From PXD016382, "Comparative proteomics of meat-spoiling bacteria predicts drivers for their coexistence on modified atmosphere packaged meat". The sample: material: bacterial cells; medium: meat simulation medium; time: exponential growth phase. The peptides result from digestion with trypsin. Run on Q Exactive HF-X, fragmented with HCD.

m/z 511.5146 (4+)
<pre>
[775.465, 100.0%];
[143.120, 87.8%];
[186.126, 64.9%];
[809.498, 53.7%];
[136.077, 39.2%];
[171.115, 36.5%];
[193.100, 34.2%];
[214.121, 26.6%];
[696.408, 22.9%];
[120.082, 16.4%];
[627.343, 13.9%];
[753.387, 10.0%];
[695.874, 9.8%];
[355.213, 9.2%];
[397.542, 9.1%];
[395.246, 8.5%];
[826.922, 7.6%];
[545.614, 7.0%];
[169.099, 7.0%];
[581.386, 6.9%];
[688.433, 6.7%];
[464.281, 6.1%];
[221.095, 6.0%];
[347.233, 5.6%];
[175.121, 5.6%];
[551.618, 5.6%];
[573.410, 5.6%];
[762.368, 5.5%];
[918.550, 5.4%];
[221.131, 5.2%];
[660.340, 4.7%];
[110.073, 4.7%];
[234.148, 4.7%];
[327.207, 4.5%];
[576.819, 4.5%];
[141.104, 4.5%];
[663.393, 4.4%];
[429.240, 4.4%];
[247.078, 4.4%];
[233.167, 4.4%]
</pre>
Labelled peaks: y1 (175.121), y6(2+) (395.246), y9(2+) (576.819), y10(2+) (627.343), y11(2+) (695.874), y12(2+) (753.387), y13(2+) (826.922), y13(3+) (551.618), b2 (221.095), a2 (193.100), imm(H) (110.073), imm(F) (120.082), imm(Y) (136.077)
What it could be: {"GYGIFN[+0.9840]HTYAEYRPVVR": "98%"}
Molecular formula: C95H135N25O26; Calculated mass: 2042.0010 Da; Precursor error: +13.8 ppm; Share of listed intensity explained: 25%; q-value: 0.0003; Observed mass: 2042.029 Da; Order not fixed by the main ion series: G1-Y2, G3-I4, Y9-E11, Y12-V16